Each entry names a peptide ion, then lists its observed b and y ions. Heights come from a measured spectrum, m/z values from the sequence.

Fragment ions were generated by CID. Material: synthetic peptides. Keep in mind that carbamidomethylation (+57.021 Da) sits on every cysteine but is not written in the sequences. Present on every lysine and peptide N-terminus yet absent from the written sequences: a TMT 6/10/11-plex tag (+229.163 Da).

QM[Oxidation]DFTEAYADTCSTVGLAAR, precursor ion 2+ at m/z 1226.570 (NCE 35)
- 620.2911  14 = b3
- 934.4775  21 = y9
- 997.4498  14 = b6
- 1035.5251  100 = y10
- 1068.4869  14 = b7
- 1150.5521  21 = y11
- 1302.5874  7 = b9
- 1384.6526  14 = y13
- 1417.6143  29 = b10
- 1455.6897  21 = y14
- 1832.8484  29 = y17

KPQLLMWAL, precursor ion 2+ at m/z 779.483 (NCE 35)
- 389.2183  2 = y3
- 463.3154  16 = b4^2
- 520.2588  30 = y4
- 585.3777  65 = b6^2
- 587.4281  20 = b1
- 678.4173  78 = b7^2
- 713.9359  100 = b8^2
- 812.5394  2 = b3
- 925.6235  4 = b4
- 971.5383  5 = y8
- 1038.7075  8 = b5
- 1169.7480  11 = b6

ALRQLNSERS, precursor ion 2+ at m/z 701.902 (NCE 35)
- 262.1510  6 = y2
- 301.2073  2 = b1
- 391.1936  2 = y3
- 414.2914  3 = b2
- 417.2092  3 = y7^2
- 463.2927  3 = b6^2
- 478.2256  4 = y4
- 506.8087  2 = b7^2
- 551.8018  2 = y9^2
- 570.3925  7 = b3
- 571.3300  14 = b8^2
- 592.2686  2 = y5
- 649.3806  100 = b9^2
- 811.5352  2 = b5
- 833.4112  6 = y7
- 925.5781  3 = b6
- 989.5123  1 = y8
- 1012.6101  2 = b7
- 1141.6527  15 = b8

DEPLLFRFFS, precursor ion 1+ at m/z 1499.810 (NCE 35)
- 474.2397  1 = b2
- 571.2925  1 = b3
- 684.3766  4 = b4
- 703.3562  1 = y5
- 797.4606  5 = b5
- 816.4403  1 = y6
- 929.5244  1 = y7
- 944.5291  4 = b6
- 1026.5771  67 = y8
- 1100.6301  4 = b7
- 1155.6198  100 = y9
- 1247.6986  1 = b8
- 1394.7670  8 = b9

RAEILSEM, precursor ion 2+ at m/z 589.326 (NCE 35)
- 279.1009  6 = y2
- 350.2212  6 = b4^2
- 366.1329  2 = y3
- 386.2713  5 = b1
- 406.7632  21 = b5^2
- 450.2792  30 = b6^2
- 457.3084  13 = b2
- 479.2170  3 = y4
- 514.8005  100 = b7^2
- 699.4351  8 = b4
- 812.5192  24 = b5
- 899.5512  9 = b6
- 1028.5938  9 = b7

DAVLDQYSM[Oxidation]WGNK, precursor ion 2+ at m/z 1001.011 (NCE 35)
- 345.1971  8 = b1
- 376.2757  23 = y1
- 416.2343  15 = b2
- 515.3027  31 = b3
- 547.3401  23 = y3
- 628.3867  15 = b4
- 733.4194  8 = y4
- 743.4137  100 = b5
- 828.9163  8 = y12^2
- 871.4723  23 = b6
- 967.4869  31 = y6
- 1034.5356  15 = b7
- 1258.6088  38 = y8
- 1268.6030  15 = b9
- 1373.6357  8 = y9
- 1454.6824  8 = b10
- 1486.7197  8 = y10

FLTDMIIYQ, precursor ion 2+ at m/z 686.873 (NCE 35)
- 310.1397  55 = y2
- 377.2386  1 = b1
- 423.2238  15 = y3
- 490.3227  2 = b2
- 536.3079  3 = y4
- 591.3704  3 = b3
- 667.3484  2 = y5
- 706.3973  1 = b4
- 837.4378  4 = b5
- 950.5219  34 = b6
- 1063.6060  100 = b7
- 1226.6692  31 = b8

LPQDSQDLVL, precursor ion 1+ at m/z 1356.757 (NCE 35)
- 568.3656  3 = b3
- 683.3926  46 = b4
- 770.4246  4 = b5
- 898.4832  7 = b6
- 1013.5101  64 = b7
- 1014.5102  28 = y9
- 1126.5941  52 = b8
- 1225.6626  100 = b9

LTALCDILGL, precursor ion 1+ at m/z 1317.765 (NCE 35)
- 444.3019  4 = b2
- 515.3391  8 = b3
- 628.4232  13 = b4
- 788.4538  9 = b5
- 903.4807  100 = b6
- 1016.5648  77 = b7
- 1129.6488  91 = b8
- 1186.6703  38 = b9

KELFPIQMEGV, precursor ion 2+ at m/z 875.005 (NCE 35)
- 537.3416  7 = b5^2
- 563.2494  2 = y5
- 587.4281  6 = b1
- 593.8837  16 = b6^2
- 657.9129  90 = b7^2
- 716.4707  5 = b2
- 723.4332  27 = b8^2
- 773.3862  28 = y7
- 787.9545  100 = b9^2
- 816.4652  32 = b10^2
- 829.5547  12 = b3
- 920.4546  8 = y8
- 976.6232  57 = b4
- 1073.6759  2 = b5
- 1186.7600  17 = b6
- 1314.8186  10 = b7
- 1445.8590  2 = b8
- 1574.9016  1 = b9

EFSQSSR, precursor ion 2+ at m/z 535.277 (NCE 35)
- 175.1190  23 = y1
- 262.1510  8 = y2
- 349.1830  7 = y3
- 359.2128  53 = b1
- 477.2416  14 = y4
- 506.2812  100 = b2
- 564.2736  24 = y5
- 593.3132  34 = b3
- 711.3420  84 = y6
- 721.3718  79 = b4
- 808.4039  61 = b5
- 895.4359  57 = b6

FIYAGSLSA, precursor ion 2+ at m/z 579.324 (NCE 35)
- 177.0870  18 = y2
- 290.1711  9 = y3
- 377.2031  27 = y4
- 434.2245  23 = y5
- 490.3227  45 = b2
- 505.2617  23 = y6
- 653.3860  23 = b3
- 668.3250  9 = y7
- 724.4232  18 = b4
- 781.4091  9 = y8
- 868.4766  45 = b6
- 981.5607  100 = b7

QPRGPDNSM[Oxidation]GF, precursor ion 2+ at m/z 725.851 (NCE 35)
- 358.2288  27 = b1
- 440.7455  100 = b6^2
- 611.3827  18 = b3
- 614.8007  9 = b9^2
- 643.3115  9 = b10^2
- 880.4838  45 = b6
- 1093.4731  27 = y10

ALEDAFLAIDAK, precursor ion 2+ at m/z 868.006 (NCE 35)
- 301.2073  12 = b1
- 376.2757  21 = y1
- 414.2914  13 = b2
- 447.3128  90 = y2
- 543.3340  21 = b3
- 562.3398  29 = y3
- 658.3609  100 = b4
- 675.4238  27 = y4
- 729.3980  29 = b5
- 746.4610  41 = y5
- 876.4664  32 = b6
- 989.5505  42 = b7
- 1006.6135  22 = y7
- 1060.5876  38 = b8
- 1077.6505  64 = y8
- 1173.6716  21 = b9
- 1192.6775  18 = y9
- 1288.6986  63 = b10
- 1321.7201  13 = y10
- 1359.7357  9 = b11
- 1434.8042  12 = y11